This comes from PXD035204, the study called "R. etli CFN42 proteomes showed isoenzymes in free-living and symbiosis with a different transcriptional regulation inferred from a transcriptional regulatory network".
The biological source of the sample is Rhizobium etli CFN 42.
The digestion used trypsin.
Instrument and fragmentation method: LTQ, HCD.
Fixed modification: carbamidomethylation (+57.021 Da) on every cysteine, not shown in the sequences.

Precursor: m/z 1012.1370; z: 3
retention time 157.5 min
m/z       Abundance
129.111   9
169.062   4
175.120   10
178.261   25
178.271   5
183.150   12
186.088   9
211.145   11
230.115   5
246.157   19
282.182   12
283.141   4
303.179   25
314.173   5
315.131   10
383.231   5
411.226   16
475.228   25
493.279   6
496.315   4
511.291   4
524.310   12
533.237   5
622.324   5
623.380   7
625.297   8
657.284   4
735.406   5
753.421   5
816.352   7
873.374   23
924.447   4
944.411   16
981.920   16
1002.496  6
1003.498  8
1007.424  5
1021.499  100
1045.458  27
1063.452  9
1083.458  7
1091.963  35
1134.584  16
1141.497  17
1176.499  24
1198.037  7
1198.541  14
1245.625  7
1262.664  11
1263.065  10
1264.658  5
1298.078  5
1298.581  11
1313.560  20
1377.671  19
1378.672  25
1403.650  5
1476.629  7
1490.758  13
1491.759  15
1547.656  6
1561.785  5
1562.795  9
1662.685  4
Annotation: 175.12 [y1]; 246.16 [y2]; 303.18 [y3]; 475.23 [y5]; 816.35 [y8]; 873.37 [y9]; 944.41 [y10]; 1045.46 [y11]; 1176.50 [y12]; 1313.56 [y13]; 657.28 [y13++]; 1476.63 [y14]; 1547.66 [y15]; 1662.69 [y16]; 981.92 [y20++]; 1063.45 [y21++]; 1091.96 [y22++]; 1141.50 [y23++]; 1198.04 [y24++]; 1298.08 [y26++]; 230.12 [b3]; 511.29 [b6]; 753.42 [b8]; 1083.46 [y22-NH3++]; 493.28 [b6-H2O]; 622.32 [b7-H2O]; 735.41 [b8-H2O]; 183.15 [internal PL-CO]; 211.15 [internal PL]; 282.18 [internal PLA]; 314.17 [internal LAE]; 383.23 [internal ATPL]; 411.23 [internal PLAE]; 524.31 [internal PLAEL]; 623.38 [internal PLAELV]; 1198.54 [y24++ M+1]; 1298.58 [y26++ M+1]
Candidate sequences:
1) GATPLAELVGYGTAADAYHMTAGPEDGDGAR [tentative]
2) GATPIAELVGYGTAADAYHMTAGPEDGDGAR [speculative]
Neutral mass: 3033.389 Da